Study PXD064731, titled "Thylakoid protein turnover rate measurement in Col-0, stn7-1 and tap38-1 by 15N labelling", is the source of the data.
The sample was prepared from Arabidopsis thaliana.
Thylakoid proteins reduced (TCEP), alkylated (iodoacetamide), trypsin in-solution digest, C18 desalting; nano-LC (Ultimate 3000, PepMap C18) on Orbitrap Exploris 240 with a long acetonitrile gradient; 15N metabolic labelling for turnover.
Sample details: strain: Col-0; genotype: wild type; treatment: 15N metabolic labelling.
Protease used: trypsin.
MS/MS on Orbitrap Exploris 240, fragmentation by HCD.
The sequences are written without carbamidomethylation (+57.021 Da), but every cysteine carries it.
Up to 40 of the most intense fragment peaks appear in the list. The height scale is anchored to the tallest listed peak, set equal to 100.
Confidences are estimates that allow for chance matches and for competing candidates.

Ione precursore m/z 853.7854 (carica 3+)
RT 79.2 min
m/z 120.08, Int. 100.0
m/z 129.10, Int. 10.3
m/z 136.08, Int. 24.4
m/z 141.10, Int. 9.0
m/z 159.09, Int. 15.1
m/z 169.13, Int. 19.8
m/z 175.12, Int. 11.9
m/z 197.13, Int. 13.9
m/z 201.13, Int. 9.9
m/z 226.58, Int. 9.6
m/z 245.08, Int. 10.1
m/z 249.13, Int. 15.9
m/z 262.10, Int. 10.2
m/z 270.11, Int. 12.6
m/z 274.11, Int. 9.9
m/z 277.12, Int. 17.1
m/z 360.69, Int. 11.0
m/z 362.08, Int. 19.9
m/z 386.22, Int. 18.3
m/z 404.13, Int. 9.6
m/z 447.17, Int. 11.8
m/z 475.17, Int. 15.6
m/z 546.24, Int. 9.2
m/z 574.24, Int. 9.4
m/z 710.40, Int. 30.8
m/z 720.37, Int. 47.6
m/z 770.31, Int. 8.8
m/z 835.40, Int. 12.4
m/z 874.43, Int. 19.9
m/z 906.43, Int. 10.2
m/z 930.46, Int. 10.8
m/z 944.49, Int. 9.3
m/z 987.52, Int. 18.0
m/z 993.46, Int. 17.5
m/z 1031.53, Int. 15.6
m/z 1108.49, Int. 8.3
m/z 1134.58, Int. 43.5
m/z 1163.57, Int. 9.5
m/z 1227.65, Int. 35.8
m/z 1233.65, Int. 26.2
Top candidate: SLQETLNSAFAGIPVSSFPQVPGGR
Assignment confidence: probable
Chemical formula: C114H179N31O36
Theoretical neutral mass: 2558.3129 Da
Bonds covered: 7 of 24
Order taken from the database: S1-L2, Q3-I13, P14-V15, S17-F18, P19-V21, P22-G24
Assigned peaks: immonium F = 120.08 | y1 = 175.12 | b2 = 201.13 | y4 = 386.22 | y7 = 710.40 | y9 = 944.49 | y10 = 1031.53 | y12 = 1227.65